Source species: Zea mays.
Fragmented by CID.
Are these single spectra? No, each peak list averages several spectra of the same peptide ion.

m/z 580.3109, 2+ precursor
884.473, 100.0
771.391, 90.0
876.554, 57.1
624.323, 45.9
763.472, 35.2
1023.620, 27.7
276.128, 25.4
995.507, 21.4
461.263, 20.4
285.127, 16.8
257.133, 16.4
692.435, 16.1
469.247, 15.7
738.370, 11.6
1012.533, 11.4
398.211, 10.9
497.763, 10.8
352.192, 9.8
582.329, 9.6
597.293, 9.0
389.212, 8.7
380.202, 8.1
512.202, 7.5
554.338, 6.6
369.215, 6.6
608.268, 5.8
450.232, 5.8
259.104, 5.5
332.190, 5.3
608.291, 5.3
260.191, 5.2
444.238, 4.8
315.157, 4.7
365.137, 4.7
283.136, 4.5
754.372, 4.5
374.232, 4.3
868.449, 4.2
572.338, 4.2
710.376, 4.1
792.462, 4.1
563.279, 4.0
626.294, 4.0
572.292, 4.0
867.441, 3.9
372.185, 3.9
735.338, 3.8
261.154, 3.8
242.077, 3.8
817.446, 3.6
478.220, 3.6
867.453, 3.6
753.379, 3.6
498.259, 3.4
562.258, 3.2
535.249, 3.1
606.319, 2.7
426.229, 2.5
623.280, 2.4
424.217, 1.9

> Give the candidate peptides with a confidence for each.
- FQIFYSNIK, confident, 99%

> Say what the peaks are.
259.10,b2-NH3+
260.19,y2+
261.15,int(IF)
276.13,b2+
315.16,int(SNI)
365.14,int(YSN)
372.19,b3-NH3+
374.23,y3+
389.21,b3+
424.22,int(IFY)
444.24,y4-NH3+
461.26,y4+
478.22,int(YSNI)
497.76,y8-H2O++
498.26,y8-NH3++
512.20,int(FYSN)
606.32,y5-H2O+
624.32,y5+
753.38,y6-H2O+
754.37,y6-NH3+
771.39,y6+
867.45,y7-NH3+
884.47,y7+
1012.53,y8+

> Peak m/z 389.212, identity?
m/z 389.212 corresponds to b3+, i.e. the first 3 residues (FQI), charge 1+.